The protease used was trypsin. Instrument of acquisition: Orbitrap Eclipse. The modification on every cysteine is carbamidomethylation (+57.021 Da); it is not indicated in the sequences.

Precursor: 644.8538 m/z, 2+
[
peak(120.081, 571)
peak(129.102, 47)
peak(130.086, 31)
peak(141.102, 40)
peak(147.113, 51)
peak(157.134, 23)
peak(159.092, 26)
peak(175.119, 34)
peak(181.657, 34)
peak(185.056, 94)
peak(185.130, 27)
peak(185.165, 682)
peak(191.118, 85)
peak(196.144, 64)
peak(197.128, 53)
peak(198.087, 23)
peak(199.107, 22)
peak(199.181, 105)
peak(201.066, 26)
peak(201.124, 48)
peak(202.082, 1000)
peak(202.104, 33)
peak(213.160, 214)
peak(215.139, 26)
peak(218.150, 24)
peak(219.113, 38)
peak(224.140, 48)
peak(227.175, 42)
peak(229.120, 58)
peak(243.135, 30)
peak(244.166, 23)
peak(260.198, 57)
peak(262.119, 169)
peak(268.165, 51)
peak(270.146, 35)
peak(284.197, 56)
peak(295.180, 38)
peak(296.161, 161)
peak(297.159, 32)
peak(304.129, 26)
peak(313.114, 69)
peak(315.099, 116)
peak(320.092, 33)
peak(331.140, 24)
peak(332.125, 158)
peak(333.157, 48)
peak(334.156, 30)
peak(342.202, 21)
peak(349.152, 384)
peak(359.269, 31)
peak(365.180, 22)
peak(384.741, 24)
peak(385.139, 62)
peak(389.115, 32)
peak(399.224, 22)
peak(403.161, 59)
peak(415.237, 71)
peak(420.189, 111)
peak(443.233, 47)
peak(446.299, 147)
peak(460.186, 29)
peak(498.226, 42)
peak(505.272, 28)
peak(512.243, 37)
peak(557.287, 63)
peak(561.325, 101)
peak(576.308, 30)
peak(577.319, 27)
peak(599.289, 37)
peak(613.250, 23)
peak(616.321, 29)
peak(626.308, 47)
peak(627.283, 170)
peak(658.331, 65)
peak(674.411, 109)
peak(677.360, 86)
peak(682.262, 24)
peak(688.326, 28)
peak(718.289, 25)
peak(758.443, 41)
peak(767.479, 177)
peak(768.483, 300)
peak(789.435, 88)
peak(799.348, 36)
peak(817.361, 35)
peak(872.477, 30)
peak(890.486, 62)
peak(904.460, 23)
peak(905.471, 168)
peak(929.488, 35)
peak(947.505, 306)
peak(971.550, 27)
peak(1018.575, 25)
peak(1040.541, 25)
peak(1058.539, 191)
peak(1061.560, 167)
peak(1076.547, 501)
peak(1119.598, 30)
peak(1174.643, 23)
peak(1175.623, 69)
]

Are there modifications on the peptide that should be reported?
No reportable modification.

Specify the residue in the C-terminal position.
That is lysine (K).

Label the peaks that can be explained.
147.113  y(1)
260.198  y(2)
359.269  y(3)
446.299  y(4)
561.325  y(5)
674.411  y(6)
789.435  y(7)
890.486  y(8)
947.505  y(9)
1076.547  y(10)
1175.623  y(11)
213.160  b(2)
342.202  b(3)
399.224  b(4)
129.102  y(1)-H2O
130.086  y(1)-NH3
872.477  y(8)-H2O
929.488  y(9)-H2O
1058.539  y(10)-H2O
185.165  a(2)

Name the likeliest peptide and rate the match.
LVEGTDLDSVLK 99%
Apparently also in the isolation window: ILGVDLTASAATR [z=2] - y(1) 175.119, b(2) 227.175, b(3) 284.197, y(5) 505.272, y(6) 576.308, y(7) 677.360, y(9) 905.471, y(11) 1061.560, y(12) 1174.643